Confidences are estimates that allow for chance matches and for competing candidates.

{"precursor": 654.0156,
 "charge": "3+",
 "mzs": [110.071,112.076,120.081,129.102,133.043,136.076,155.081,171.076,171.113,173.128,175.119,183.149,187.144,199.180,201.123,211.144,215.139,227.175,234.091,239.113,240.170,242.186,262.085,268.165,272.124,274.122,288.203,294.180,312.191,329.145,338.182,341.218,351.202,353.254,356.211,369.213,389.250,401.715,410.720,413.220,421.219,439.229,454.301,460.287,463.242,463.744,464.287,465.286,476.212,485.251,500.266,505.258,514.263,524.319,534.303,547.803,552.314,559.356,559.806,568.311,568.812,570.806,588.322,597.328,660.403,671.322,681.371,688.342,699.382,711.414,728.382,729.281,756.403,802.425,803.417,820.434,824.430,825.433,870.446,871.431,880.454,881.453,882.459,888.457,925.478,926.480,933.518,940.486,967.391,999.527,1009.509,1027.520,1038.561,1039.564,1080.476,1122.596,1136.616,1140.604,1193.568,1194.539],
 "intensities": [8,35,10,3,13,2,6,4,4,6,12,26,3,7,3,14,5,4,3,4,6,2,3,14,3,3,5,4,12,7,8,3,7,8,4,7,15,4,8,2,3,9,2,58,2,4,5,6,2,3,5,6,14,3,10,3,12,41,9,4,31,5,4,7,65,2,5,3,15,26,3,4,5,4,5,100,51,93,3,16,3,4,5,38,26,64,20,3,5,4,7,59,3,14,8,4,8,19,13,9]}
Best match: SLHTLFGDK(fo)LC(cam)TVATLR
Certainty: high
Modifications: formylation on K9 and carbamidomethylation on C11
Molecular formula: C86H142N24O26S
Monoisotopic mass: 1959.0248 Da
Bonds covered: 15 of 16
From protein: Albumin (ALB, P02768)
Residues: 89-105
Measured neutral mass: 1959.025 Da
Ions assigned: 175.119 y_1, 288.203 y_2, 389.250 y_3, 460.287 y_4, 559.356 y_5, 660.403 y_6, 820.434 y_7, 410.720 y_7++, 933.518 y_8, 880.454 y_15++, 201.123 b_2, 338.182 b_3, 439.229 b_4, 552.314 b_5, 699.382 b_6, 756.403 b_7, 871.431 b_8, 1027.520 b_9, 514.263 b_9++, 1140.604 b_10, 570.806 b_10++, 802.425 y_7-H2O, 401.715 y_7-H2O++, 421.219 b_4-H2O, 534.303 b_5-H2O, 681.371 b_6-H2O, 1009.509 b_9-H2O, 505.258 b_9-H2O++, 1122.596 b_10-H2O, 173.128 a_2, 524.319 a_5, 999.527 a_9, 171.113 internal-VA, 187.144 internal-TL-CO, 215.139 internal-TL, 234.091 internal-C(cam)T-CO, 239.113 internal-HT, 262.085 internal-C(cam)T, 272.124 internal-DK(fo), 274.122 internal-LC(cam), 329.145 internal-GDK(fo), 476.212 internal-FGDK(fo), 110.071 imm. H, 120.081 imm. F, 133.043 imm. C(cam)

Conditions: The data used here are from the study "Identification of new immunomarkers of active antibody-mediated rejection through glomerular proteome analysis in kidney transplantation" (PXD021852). Species of origin: Homo sapiens. Recorded for this sample: material: laser-microdissected glomeruli from FFPE kidney allograft biopsy. Protein cleavage by trypsin. The experiment used Orbitrap Fusion Lumos as its mass spectrometer.